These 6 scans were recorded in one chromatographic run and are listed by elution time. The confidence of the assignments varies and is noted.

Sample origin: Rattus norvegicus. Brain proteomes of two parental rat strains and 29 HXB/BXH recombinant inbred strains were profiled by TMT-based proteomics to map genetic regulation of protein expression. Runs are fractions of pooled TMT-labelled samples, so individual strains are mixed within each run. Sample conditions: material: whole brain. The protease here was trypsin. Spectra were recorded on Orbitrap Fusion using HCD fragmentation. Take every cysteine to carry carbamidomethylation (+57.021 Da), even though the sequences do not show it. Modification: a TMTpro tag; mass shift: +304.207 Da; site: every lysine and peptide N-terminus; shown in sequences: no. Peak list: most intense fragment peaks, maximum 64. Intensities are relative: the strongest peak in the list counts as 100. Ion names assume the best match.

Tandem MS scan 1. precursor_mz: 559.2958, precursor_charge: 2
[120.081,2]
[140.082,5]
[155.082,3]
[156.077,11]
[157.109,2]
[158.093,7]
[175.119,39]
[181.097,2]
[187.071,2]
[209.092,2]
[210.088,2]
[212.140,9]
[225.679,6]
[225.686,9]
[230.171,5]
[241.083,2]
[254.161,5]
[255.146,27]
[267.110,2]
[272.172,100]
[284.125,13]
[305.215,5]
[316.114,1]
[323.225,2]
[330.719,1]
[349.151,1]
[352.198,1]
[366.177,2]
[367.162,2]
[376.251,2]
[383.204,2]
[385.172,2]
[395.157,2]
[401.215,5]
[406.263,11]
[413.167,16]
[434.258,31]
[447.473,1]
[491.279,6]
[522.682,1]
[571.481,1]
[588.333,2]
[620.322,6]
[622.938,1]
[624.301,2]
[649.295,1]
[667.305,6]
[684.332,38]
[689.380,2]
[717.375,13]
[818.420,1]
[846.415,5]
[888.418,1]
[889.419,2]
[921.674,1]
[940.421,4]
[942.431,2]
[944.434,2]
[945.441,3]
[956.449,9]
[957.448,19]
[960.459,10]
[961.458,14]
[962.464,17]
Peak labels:
- 272.172: y2
- 175.119: y1
- 255.146: y2-NH3
- 717.375: b4
- 158.093: y1-NH3
- 491.279: b2
- 620.322: b3
- 846.415: b5
- 401.215: y3
- 305.215: intact tag
- 254.161: y2-H2O
- 689.380: a4
- 157.109: y1-H2O
- 383.204: y3-H2O
- 376.251: b1
- 818.420: a5
Likeliest peptide: ADEPEPR (70%)

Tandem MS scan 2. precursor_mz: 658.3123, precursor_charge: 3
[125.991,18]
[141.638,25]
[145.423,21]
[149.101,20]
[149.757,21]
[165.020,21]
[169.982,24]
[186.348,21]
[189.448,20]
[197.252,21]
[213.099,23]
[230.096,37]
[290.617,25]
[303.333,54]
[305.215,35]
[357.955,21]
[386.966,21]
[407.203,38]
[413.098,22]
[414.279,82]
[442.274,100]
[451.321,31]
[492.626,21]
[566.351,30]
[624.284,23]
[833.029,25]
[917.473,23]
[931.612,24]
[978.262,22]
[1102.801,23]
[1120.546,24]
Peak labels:
- 442.274: b1
- 414.279: a1
- 407.203: b4++
- 305.215: intact tag
- 451.321: y1
- 566.351: y2
- 624.284: b8++
Likeliest peptide: HPCNASM[+15.9949]ECDK (75%)

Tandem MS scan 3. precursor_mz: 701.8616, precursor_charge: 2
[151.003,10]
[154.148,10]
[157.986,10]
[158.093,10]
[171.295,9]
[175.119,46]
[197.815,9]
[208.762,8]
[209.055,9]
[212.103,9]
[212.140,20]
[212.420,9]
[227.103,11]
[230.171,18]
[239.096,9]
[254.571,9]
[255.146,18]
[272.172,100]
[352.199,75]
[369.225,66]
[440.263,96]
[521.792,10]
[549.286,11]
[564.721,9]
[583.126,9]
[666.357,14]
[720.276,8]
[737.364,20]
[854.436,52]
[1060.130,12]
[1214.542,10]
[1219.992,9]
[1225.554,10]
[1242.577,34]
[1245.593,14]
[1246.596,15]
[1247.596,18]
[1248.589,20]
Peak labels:
- 272.172: y2
- 440.263: y4
- 352.199: y3-NH3
- 369.225: y3
- 854.436: y8
- 175.119: y1
- 737.364: b4
- 255.146: y2-NH3
- 666.357: y6
- 227.103: int(PE)
- 549.286: b2
- 158.093: y1-NH3
Likeliest peptide: EDTSPEAPPR (95%)
Mods: only the fixed ones | Theoretical neutral mass: 1401.7061 Da | Residues whose order the peaks leave open: E1-D2, T3-S4, P5-E6

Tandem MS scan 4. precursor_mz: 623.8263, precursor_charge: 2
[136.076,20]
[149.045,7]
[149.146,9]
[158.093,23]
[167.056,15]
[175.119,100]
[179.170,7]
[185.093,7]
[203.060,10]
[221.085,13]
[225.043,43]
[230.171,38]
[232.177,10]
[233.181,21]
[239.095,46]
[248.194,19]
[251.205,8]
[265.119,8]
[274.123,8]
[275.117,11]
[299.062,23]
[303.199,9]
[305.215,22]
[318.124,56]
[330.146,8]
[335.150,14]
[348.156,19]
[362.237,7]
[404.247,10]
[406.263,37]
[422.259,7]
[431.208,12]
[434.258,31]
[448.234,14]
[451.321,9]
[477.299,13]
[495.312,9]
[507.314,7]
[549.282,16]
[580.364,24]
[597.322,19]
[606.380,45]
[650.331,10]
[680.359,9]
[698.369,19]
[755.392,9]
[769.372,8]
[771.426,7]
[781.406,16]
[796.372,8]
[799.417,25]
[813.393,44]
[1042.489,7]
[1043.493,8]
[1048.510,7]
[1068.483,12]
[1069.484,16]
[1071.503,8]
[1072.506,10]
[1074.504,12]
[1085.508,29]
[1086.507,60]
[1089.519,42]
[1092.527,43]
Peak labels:
- 175.119: y1
- 318.124: y2-NH3
- 813.393: y6
- 406.263: a1
- 434.258: b1
- 799.417: b4
- 158.093: y1-NH3
- 305.215: intact tag
- 136.076: Imm-Y
- 698.369: b3
- 597.322: b2
- 781.406: b4-H2O
- 549.282: y4
- 448.234: y3
- 335.150: y2
- 431.208: y3-NH3
- 650.331: y5
- 680.359: b3-H2O
- 796.372: y6-NH3
- 771.426: a4
Likeliest peptide: EYTTICR (90%)
Mods: only the fixed ones | Theoretical neutral mass: 1245.6348 Da | From protein: Interferon-inducible double-stranded RNA-dependent protein kinase activator A (Prkra, Q4V8C7) | Residues: 158-164 | Residues whose order the peaks leave open: none

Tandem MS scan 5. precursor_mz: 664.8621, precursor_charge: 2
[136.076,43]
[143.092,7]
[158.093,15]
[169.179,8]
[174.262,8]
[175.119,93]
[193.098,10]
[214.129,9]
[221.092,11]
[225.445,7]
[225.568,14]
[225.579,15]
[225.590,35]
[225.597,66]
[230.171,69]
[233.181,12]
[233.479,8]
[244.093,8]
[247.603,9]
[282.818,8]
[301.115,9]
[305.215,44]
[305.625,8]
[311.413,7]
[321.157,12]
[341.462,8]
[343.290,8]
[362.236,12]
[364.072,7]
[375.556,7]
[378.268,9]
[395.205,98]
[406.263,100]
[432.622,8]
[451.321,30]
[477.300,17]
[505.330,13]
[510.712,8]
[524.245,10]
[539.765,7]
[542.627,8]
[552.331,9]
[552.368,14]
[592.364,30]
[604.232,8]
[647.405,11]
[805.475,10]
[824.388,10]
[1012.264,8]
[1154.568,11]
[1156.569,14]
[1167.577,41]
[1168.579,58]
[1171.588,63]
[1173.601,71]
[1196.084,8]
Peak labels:
- 406.263: b1
- 395.205: y3
- 175.119: y1
- 305.215: intact tag
- 136.076: Imm-Y
- 592.364: b3
- 158.093: y1-NH3
- 505.330: b2
- 321.157: y2-NH3
- 524.245: y4
- 824.388: y7
- 805.475: b5
- 378.268: a1
- 301.115: int(NEG)
Likeliest peptide: TVSVNEGYR (80%)

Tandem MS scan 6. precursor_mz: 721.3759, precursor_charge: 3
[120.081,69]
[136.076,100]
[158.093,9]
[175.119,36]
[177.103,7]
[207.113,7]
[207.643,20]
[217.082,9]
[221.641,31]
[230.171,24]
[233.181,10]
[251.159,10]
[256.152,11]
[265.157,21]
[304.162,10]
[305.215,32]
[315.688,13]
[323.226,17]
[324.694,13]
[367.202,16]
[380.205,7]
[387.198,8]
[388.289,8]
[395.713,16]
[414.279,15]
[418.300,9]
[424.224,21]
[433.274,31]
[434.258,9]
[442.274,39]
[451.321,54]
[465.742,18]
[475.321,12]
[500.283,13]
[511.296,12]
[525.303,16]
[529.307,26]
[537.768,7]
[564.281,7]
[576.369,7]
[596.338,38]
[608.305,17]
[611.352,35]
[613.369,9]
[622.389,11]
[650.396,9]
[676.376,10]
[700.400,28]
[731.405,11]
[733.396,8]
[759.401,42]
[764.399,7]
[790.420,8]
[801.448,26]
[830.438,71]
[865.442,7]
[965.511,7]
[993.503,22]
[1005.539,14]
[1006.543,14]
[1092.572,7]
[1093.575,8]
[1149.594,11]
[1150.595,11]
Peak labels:
- 136.076: Imm-Y
- 830.438: b4
- 451.321: y1
- 759.401: b3
- 596.338: b2
- 611.352: y2
- 305.215: intact tag
- 433.274: b1
- 993.503: b5
- 731.405: a3
- 965.511: a5
Likeliest peptide: QYYAYLTDTQCK (90%)
Mods: only the fixed ones | Theoretical neutral mass: 2161.1011 Da | Residues whose order the peaks leave open: L6-Q10